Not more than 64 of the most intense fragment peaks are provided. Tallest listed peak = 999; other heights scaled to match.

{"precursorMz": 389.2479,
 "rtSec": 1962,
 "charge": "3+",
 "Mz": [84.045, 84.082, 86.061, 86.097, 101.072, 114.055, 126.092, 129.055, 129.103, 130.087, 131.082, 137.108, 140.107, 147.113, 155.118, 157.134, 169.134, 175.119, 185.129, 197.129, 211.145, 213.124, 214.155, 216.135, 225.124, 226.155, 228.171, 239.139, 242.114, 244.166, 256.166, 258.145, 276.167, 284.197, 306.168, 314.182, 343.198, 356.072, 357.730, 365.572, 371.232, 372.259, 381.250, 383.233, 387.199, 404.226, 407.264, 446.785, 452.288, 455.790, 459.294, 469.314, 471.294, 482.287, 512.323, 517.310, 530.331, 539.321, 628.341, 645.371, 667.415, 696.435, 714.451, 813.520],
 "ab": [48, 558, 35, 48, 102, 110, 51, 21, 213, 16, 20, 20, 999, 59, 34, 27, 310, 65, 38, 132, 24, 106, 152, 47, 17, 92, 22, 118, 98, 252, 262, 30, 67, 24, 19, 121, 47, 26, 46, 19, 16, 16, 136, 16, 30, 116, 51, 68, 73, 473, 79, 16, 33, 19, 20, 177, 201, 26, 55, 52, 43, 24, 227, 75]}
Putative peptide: AK[+56.0262]PVK[+56.0262]ASKPK [90%]
Modifications: propionylation on K2 and propionylation on K5; Chemical formula: C54H96N14O14; Calculated mass: 1164.7230 Da; Precursor error: -1.0 ppm; Intensity explained: 50%; Bond coverage: 9 of 9; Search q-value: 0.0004; Species: Homo sapiens; Measured neutral mass: 1164.722 Da
Assignments: 84.08 is imm(K-NH3), 455.79 is y8^2, 256.17 is b2, 244.17 is y2, 714.45 is y6, 129.10 is y1-H2O, 530.33 is y5, 381.25 is int K[+56.0262]PV, 239.14 is b2-NH3, 226.16 is y2-H2O, 459.29 is y4, 813.52 is y7, 452.29 is b4, 446.79 is y8-H2O^2, 147.11 is y1, 407.26 is y7^2, 343.20 is int K[+56.0262]AS, 357.73 is y6^2, 667.42 is int PVK[+56.0262]ASK, 471.29 is int K[+56.0262]ASK, 539.32 is int PVK[+56.0262]AS, 696.44 is y6-H2O, 228.17 is a2, 512.32 is y5-H2O, 365.57 is y9^3, 130.09 is y1-NH3, 372.26 is y3

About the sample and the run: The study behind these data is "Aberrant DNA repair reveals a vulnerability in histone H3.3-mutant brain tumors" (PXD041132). Source organism: Homo sapiens. The proteins had been digested by trypsin. Spectra from Q Exactive HF, fragmentation method HCD.